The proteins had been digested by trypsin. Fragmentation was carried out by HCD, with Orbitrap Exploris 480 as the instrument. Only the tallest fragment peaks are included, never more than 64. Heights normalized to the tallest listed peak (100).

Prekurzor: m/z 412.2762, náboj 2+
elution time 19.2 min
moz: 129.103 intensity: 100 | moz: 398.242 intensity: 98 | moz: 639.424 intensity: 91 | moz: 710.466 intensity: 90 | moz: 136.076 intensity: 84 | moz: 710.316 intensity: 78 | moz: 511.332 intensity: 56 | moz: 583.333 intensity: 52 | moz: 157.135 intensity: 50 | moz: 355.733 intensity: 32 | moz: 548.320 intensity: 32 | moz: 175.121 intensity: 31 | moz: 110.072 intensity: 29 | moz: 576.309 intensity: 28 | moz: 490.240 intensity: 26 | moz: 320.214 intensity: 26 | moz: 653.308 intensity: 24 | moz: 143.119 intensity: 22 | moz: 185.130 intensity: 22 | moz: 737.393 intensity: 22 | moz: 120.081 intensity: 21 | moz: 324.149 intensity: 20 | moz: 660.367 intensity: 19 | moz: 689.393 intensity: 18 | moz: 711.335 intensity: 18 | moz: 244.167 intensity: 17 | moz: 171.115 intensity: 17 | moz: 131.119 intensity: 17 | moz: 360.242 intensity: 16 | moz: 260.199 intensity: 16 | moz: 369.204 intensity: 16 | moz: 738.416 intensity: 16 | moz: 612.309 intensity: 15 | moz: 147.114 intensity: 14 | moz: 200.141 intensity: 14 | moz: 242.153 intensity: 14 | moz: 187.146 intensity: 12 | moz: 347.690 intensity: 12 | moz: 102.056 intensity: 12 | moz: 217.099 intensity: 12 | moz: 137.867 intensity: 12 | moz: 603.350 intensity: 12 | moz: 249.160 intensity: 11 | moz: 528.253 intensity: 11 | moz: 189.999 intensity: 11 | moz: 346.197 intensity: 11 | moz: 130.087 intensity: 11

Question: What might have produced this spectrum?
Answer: LAKLPGPK [0.99]

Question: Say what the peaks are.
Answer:
- 129.103: y1-H2O+
- 398.242: y4+
- 639.424: y6+
- 710.466: y7+
- 511.332: y5+
- 157.135: a2+
- 355.733: y7++
- 320.214: y6++
- 185.130: b2+
- 244.167: y2+
- 147.114: y1+
- 130.087: y1-NH3+

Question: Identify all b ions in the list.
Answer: b2.